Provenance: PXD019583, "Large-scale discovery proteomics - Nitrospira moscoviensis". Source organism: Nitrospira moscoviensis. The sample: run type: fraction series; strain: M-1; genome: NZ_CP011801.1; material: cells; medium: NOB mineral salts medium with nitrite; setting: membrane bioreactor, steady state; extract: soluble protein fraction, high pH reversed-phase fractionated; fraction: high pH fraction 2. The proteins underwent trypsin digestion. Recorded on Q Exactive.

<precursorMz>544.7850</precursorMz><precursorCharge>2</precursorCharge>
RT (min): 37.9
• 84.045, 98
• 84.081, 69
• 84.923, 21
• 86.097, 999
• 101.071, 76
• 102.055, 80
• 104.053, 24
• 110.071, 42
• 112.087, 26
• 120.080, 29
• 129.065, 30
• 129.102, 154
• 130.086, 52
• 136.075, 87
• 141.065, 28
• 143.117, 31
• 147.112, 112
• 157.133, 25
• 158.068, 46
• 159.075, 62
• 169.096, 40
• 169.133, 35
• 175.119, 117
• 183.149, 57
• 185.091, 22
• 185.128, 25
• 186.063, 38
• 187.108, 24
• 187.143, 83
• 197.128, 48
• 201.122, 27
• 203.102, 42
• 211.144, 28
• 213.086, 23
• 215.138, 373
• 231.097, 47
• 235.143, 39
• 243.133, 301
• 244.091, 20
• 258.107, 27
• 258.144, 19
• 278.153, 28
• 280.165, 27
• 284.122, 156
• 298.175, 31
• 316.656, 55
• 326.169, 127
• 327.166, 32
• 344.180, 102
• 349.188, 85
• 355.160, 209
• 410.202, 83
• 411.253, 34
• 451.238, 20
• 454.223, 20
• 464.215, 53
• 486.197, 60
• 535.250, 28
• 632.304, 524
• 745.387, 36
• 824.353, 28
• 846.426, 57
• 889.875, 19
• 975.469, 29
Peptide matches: {"IETIPADAMK": 0.99}
Formula: C47H81N11O16S
Explained intensity: 75%
What each peak is:
- L/I immonium, 86.097
- y6, 632.304
- a2, 215.138
- b2, 243.133
- int. PADA, 355.160
- int. PAD, 284.122
- y1-H2O, 129.102
- b3-H2O, 326.169
- y1, 147.112
- b3, 344.180
- E-H2O immonium, 84.045
- y3, 349.188
- E immonium, 102.055
- K-NH3 immonium, 84.081
- int. PADAM, 486.197
- int. IP-CO, 183.149
- y6 2+, 316.656
- y4, 464.215
- y1-NH3, 130.086
- int. ET, 231.097
- int. ET-CO, 203.102
- int. PA, 169.096
- y7, 745.387
- y9, 975.469
- int. IP, 211.144
- y5, 535.250
- y2, 278.153
- int. ADA, 258.107
- M immonium, 104.053
- int. ET-H2O, 213.086